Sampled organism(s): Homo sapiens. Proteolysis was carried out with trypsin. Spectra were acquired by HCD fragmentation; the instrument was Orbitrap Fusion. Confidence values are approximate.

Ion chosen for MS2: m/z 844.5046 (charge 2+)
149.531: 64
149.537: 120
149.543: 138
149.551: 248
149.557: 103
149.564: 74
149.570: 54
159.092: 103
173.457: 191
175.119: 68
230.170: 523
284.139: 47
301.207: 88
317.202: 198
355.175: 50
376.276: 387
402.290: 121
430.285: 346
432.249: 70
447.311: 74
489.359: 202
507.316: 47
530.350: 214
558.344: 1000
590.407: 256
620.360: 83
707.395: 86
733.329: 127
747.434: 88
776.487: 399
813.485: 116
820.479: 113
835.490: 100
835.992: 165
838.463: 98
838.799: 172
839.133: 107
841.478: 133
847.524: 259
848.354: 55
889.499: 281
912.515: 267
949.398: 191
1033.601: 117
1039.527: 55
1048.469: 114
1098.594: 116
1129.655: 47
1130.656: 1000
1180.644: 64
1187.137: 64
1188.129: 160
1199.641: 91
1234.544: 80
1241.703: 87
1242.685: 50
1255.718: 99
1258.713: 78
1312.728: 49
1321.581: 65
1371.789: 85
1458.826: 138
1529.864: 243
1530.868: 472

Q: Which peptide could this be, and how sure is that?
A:
1. [+229.1629]-SLQPWAWTLK[+229.1629] | high

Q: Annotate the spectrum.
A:
ion	m/z
y1	376.276
y2	489.359
y3	590.407
y4	776.487
y5	847.524
y6	1033.601
y7	1130.656
y8	1258.713
y9	1371.789
b1	317.202
b2	430.285
b3	558.344
b5	841.478
b6	912.515
b7	1098.594
b8	1199.641
b9	1312.728
a2	402.290
a3	530.350
a5	813.485
precursor-H2O++	835.490
precursor-NH3++	835.992
internal PW	284.139
internal PWA	355.175
immonium W	159.092
whole tag	230.170

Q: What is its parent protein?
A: Voltage-gated chloride channel TMC4 (TMC4, Q7Z404), residues 141 to 150.

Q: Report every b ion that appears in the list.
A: b1, b2, b3, b5, b6, b7, b8 and b9.

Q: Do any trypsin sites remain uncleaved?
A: No, none.

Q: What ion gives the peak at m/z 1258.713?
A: You are looking at y8 at m/z 1258.713, which corresponds to the last 8 residues (QPWAWTLK), charge 1+.